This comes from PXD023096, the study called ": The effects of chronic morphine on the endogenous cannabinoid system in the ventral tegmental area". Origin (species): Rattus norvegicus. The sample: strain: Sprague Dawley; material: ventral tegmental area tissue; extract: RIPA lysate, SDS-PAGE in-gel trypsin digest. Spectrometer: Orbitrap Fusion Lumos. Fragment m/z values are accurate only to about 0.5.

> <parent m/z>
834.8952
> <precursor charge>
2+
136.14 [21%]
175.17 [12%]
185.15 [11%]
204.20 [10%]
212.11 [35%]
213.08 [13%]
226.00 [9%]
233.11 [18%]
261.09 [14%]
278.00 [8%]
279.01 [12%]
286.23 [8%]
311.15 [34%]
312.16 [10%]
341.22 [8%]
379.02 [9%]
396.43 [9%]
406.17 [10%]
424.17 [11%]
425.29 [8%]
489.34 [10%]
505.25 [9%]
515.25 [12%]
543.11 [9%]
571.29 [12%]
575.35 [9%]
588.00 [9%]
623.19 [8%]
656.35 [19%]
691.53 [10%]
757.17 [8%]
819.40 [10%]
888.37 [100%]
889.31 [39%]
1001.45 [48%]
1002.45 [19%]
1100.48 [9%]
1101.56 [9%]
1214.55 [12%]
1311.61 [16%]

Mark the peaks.
y1 +R: 175.17
y7^2+: 396.43
y8 +P: 888.37
y9 +L: 1001.45
y10 +V: 1100.48
y11 +N: 1214.55
y12 +P: 1311.61
y12^2+: 656.35
y2-NH3: 286.23
y8 13C: 889.31
y9 13C: 1002.45

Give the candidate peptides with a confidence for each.
  Y(+79.97)NPNVLPVQCTGKR, probability 90%
  YNPNVLPVQCT(+79.97)GKR, probability 10%

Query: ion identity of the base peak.
Ion y8 is the peak at m/z 888.37: the last 8 residues (PVQCTGKR), charge 1+.

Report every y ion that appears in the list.
y1, y7, y8, y9, y10, y11 and y12.

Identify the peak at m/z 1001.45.
The ion at m/z 1001.45 is y9, corresponding to the last 9 residues (LPVQCTGKR), charge 1+.

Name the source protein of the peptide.
Sodium/potassium-transporting ATPase subunit beta-1 (Atp1b1, P07340), residues 205 to 218.